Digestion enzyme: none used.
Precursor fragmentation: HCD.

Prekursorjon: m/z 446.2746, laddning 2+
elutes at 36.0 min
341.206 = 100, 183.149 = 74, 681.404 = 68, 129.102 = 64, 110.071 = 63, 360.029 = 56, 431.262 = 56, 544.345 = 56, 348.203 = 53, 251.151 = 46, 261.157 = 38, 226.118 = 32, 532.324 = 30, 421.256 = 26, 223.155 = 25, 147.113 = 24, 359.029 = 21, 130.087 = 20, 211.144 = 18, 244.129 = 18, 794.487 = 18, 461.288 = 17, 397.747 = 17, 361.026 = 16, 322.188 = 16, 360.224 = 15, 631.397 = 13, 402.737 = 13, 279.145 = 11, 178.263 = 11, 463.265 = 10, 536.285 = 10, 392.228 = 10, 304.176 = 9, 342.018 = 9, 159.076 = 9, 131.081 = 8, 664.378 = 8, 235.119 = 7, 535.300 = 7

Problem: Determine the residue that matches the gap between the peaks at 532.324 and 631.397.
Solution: Measured gap 99.073 versus residue mass 99.068: a match to valine (V).

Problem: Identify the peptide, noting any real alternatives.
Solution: PLHIAVNK
Assignment confidence: 99%

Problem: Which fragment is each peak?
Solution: 341.206 y6^2 | 183.149 a2 | 681.404 y6 | 129.102 y1-18 | 110.071 H immonium | 431.262 y4 | 544.345 y5 | 348.203 b3 | 251.151 int(LH) | 261.157 y2 | 532.324 b5 | 421.256 int(HIAV) | 223.155 int(LH-28) | 147.113 y1 | 130.087 y1-17 | 211.144 b2 | 244.129 y2-17 | 794.487 y7 | 461.288 b4 | 397.747 y7^2 | 322.188 int(HIA) | 360.224 y3 | 631.397 b6 | 664.378 y6-17